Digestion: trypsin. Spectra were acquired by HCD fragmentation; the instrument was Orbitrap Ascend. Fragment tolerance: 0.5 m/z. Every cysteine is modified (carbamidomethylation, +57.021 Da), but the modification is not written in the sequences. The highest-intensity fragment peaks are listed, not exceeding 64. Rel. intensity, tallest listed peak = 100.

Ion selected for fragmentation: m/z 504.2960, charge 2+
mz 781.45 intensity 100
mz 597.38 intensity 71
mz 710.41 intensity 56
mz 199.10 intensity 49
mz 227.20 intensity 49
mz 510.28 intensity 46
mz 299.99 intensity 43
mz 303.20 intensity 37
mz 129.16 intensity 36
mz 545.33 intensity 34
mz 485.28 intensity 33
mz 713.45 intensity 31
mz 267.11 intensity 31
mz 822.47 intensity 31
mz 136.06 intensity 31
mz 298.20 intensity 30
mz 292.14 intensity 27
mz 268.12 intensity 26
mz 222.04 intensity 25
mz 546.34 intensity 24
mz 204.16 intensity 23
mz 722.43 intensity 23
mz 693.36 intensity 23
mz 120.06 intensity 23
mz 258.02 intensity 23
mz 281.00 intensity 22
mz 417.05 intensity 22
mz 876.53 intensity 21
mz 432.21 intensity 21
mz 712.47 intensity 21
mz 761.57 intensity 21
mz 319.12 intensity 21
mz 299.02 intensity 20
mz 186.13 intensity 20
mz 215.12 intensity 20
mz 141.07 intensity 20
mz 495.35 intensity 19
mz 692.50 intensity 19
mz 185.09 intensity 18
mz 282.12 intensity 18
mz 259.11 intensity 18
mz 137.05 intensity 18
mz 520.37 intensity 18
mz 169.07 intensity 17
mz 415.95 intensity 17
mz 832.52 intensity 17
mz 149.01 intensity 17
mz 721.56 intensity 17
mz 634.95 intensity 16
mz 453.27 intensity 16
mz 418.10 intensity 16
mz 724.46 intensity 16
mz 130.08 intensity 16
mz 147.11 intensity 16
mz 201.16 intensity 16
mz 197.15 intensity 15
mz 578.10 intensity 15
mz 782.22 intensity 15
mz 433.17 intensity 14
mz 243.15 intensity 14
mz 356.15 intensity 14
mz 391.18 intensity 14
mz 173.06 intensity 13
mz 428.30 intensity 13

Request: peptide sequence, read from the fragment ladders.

The precursor is at m/z 504.2960, its charge is 2+, and its neutral mass is 1006.577 Da.

Reading the y ions from the C-terminus, with water plus a proton (19.018) as the start:
y 185.09: +166.07 = an unresolved gap
y 356.15: +171.06 = a gap (could be G + N, in either order)
y 453.27: +97.12 = P
y 510.28: +57.01 = G
y 597.38: +87.10 = S
y 710.41: +113.03 = L/I
y 781.45: +71.04 = A
Gap between the last y ion and the whole peptide (MH+): 226.13 = a gap (could be E + P, or L/I + L/I, in either order)

We read the b series from the N-terminus, starting from a proton (1.007):
b2 227.20: +226.19 = a gap (could be E + P, or L/I + L/I, in either order)
b3 298.20: +71.00 = A

So far the sequence reads [gap 226.19]ALSGP[gap 171.06][gap 166.07], with masses in place of the unread parts. L is written for L/I.

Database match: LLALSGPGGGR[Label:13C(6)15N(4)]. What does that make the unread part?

- LL: calculated 226.168, observed 226.19
- GGG: calculated 171.064, observed 171.06
- R[Label:13C(6)15N(4)]: calculated 166.109, observed 166.07
The peptide's calculated mass is 1006.580 Da.

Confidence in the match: high
Fragment annotation:
185.09,y1
199.10,a2
227.20,b2
298.20,b3
356.15,y4
453.27,y5
495.35,parent-H2O²⁺
510.28,y6
597.38,y7
693.36,y8-NH3
710.41,y8
781.45,y9
876.53,y10-H2O